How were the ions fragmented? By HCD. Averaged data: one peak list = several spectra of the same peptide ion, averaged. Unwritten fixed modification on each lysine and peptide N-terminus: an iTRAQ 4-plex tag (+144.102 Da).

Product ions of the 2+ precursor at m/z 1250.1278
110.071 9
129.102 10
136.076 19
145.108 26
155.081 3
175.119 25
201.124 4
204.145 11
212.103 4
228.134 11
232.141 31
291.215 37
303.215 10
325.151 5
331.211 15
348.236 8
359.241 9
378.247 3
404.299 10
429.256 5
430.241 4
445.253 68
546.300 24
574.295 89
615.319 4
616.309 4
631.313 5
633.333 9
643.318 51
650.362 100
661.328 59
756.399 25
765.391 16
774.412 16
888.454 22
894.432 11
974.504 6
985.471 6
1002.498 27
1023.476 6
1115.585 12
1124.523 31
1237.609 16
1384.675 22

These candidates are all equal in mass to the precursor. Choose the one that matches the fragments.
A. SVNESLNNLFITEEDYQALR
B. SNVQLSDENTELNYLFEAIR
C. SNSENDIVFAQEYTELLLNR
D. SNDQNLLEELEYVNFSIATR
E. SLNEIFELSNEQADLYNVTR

Candidate A, SVNESLNNLFITEEDYQALR. How many b and y ions does each candidate match? 18 for A, 5 for B, 2 for C, 2 for D and 2 for E.

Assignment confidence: firm, 99%
Ions assigned: 136.076 (imm Y) | 145.108 (tag ion) | 175.119 (y1) | 201.124 (internal-SL) | 204.145 (a1) | 228.134 (internal-LN) | 232.141 (b1) | 303.215 (a2) | 331.211 (b2) | 359.241 (y3) | 445.253 (b3) | 546.300 (a4) | 574.295 (b4) | 633.333 (y5-NH3) | 643.318 (b5-H2O) | 650.362 (y5) | 661.328 (b5) | 756.399 (b6-H2O) | 765.391 (y6) | 774.412 (b6) | 888.454 (b7) | 894.432 (y7) | 974.504 (a8) | 985.471 (b8-NH3) | 1002.498 (b8) | 1023.476 (y8) | 1115.585 (b9) | 1124.523 (y9) | 1237.609 (y10) | 1384.675 (y11)